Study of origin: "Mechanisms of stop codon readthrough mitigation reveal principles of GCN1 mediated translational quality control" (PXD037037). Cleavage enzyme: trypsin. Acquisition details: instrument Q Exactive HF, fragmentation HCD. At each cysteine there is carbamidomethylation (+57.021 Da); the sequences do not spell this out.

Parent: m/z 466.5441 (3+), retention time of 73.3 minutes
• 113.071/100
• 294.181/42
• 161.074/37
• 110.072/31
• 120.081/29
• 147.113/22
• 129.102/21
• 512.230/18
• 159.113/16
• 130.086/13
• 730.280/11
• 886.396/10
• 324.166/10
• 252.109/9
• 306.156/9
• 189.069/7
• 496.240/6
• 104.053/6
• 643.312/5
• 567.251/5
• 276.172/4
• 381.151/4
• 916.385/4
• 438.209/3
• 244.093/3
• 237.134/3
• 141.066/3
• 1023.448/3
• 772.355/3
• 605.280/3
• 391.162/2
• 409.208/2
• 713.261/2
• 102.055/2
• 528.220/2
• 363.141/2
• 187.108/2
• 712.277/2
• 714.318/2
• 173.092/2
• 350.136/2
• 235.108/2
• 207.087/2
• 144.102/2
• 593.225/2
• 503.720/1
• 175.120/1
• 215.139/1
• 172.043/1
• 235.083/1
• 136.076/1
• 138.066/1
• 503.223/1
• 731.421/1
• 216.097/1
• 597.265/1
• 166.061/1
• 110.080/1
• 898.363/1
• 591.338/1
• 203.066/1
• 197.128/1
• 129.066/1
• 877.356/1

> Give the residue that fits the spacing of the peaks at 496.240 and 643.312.
Observed 147.072, residue mass 147.068, matched to phenylalanine (F).

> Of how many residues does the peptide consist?
12 residues.

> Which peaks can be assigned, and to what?
mz,ion
102.055,Imm-E
104.053,Imm-M
110.072,Imm-H
120.081,Imm-F
129.102,y1-H2O
130.086,y1-NH3
147.113,y1
159.113,int(SV-CO)
161.074,a2
187.108,int(SV)
189.069,b2
203.066,int(SD)
216.097,int(NE-CO)
235.108,int(FS)
237.134,int(VH)
244.093,int(NE)
252.109,int(HN)
276.172,y2-H2O
294.181,y2
306.156,int(SVH-H2O)
324.166,int(SVH)
350.136,int(FSD)
363.141,int(HNE-H2O)
381.151,int(HNE)
391.162,int(NEF)
409.208,y3
438.209,int(SVHN)
496.240,y4
503.223,y8-H2O++
503.720,y8-NH3++
512.230,b5
528.220,int(HNEF)
605.280,y10++
643.312,y5
772.355,y6
886.396,y7
1023.448,y8

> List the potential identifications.
GMSVHNEFSDFK
How sure: confident, 99%
Other contenders: n/a

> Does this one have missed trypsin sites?
No missed cleavages.